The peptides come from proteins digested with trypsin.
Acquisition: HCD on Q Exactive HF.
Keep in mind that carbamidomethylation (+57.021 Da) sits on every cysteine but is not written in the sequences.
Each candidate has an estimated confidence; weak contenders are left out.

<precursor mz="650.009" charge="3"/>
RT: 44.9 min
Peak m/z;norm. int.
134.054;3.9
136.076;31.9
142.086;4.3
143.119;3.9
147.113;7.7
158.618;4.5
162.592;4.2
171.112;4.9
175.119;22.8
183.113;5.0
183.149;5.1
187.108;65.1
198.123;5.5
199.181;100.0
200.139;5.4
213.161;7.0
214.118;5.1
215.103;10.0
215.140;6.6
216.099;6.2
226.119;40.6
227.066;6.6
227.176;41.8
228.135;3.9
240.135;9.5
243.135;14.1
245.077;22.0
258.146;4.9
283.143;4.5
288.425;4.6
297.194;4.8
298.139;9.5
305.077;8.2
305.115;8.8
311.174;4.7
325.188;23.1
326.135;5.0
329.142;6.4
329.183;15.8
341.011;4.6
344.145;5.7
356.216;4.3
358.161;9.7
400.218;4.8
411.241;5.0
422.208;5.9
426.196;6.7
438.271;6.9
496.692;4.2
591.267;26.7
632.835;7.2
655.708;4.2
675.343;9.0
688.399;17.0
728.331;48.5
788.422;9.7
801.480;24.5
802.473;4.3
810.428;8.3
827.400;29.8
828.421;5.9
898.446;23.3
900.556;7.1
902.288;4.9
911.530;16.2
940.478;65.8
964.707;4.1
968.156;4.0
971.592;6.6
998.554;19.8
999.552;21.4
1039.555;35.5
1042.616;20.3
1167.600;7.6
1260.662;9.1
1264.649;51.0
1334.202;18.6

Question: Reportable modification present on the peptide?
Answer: Modifications to report: none.

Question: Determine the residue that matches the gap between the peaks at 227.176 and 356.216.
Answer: The gap comes to 129.040. The residue that fits is glutamate (E), residue mass 129.043.

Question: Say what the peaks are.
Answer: 175.119 -> y1 +R, 591.267 -> y5, 728.331 -> y6 +H, 827.400 -> y7 +V, 940.478 -> y8 +L, 1039.555 -> y9 +V, 1167.600 -> y10 +Q, 1264.649 -> y11 +P, 632.835 -> y11(2+), 227.176 -> b2 +IL, 356.216 -> b3 +E, 199.181 -> a2, 311.174 -> internal-VNP, 325.188 -> internal-PQV, 326.135 -> internal-EDV-H2O, 344.145 -> internal-EDV, 358.161 -> internal-LED, 426.196 -> internal-DVNP, 438.271 -> internal-PQVL

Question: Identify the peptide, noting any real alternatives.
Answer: ILEDVNPQVLVHCAANR (0.99)

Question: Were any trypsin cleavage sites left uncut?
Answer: No missed sites.